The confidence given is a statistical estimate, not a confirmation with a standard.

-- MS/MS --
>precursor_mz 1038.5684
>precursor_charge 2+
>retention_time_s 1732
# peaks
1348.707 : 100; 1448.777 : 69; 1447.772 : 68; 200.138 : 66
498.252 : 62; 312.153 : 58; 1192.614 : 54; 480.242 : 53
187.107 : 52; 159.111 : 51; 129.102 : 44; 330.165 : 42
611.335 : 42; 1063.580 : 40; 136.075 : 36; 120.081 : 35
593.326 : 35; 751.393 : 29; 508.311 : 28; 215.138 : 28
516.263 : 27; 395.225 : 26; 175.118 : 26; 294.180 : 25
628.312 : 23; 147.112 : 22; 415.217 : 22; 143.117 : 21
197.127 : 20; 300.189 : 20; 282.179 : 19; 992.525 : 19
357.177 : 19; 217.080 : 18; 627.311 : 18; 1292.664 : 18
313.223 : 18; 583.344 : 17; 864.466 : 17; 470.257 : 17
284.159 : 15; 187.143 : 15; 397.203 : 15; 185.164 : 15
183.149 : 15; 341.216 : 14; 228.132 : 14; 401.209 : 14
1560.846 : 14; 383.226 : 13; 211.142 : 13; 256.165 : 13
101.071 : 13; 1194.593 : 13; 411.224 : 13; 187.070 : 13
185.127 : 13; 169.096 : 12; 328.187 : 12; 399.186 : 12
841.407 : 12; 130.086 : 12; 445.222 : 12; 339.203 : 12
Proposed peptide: SVLDTIVGVEAQLNELTFK (prob. 0.90)
PTMs: none
Intensity explained: 73%
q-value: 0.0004
Order taken from the database: S1-V2, G8-V9, N14-E15
Annotated peaks:
  101.071 imm Q
  120.081 imm F
  129.102 y1-H2O
  130.086 y1-NH3
  147.112 y1
  159.111 a2
  169.096 b2-H2O
  187.107 b2
  187.143 TI-CO internal
  197.127 TI-H2O internal
  200.138 LN-CO internal
  215.138 TI internal
  217.080 DT internal
  228.132 LN internal
  256.165 VGV internal
  282.179 b3-H2O
  294.180 y2
  300.189 b3
  312.153 LDT-H2O internal
  328.187 VLD internal
  330.165 LDT internal
  357.177 LNE internal
  395.225 y3
  397.203 b4-H2O
  415.217 b4
  470.257 LNEL internal
  498.252 b5-H2O
  508.311 y4
  516.263 b5
  611.335 b6-H2O
  751.393 y6
  864.466 y7
  992.525 y8
  1063.580 y9
  1192.614 y10
  1348.707 y12
  1447.772 y13
  1448.777 y13 M+1
  1560.846 y14

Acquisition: Digestion enzyme: trypsin. Acquisition: HCD on Q Exactive HF.